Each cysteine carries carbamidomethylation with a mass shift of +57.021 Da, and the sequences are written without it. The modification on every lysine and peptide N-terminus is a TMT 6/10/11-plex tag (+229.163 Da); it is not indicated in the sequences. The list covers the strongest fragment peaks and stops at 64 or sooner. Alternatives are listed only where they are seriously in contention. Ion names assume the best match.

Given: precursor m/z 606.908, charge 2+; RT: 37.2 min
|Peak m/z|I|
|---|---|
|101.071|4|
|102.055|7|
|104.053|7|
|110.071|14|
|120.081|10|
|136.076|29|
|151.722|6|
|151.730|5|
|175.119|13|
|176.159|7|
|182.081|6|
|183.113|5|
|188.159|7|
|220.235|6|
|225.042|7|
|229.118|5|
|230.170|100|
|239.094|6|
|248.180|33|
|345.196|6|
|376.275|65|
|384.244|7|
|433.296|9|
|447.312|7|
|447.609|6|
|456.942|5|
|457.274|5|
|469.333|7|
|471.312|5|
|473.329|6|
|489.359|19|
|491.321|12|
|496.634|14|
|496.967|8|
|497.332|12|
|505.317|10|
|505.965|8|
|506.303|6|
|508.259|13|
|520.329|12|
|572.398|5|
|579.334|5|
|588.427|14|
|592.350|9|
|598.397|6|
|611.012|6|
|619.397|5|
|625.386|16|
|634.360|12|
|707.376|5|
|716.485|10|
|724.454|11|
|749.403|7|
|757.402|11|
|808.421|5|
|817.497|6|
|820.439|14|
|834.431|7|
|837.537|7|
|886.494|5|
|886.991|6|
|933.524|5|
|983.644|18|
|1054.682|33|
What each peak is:
101.071: Q immonium
230.170: intact tag
376.275: y1
384.244: b2
469.333: a3
489.359: y2
497.332: b3
588.427: y3
598.397: precursor-NH3(2+)
625.386: b4
716.485: y4
724.454: b5
837.537: b6
Putative peptide: PGLQVLK
Confidence in the match: probable, 95%
Competing matches: n/a
Chemical formula: C51[13C]8H103N11[15N]2O13
Monoisotopic mass: 1211.8007 Da
Neutral mass: 1211.801 Da

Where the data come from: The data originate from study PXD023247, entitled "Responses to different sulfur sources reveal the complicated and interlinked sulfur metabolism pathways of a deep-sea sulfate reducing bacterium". Species: Oceanidesulfovibrio marinus. Sample details: run type: fraction series; strain: CS1; material: cells. The sample was digested using trypsin. Acquisition details: instrument Q Exactive Plus, fragmentation HCD.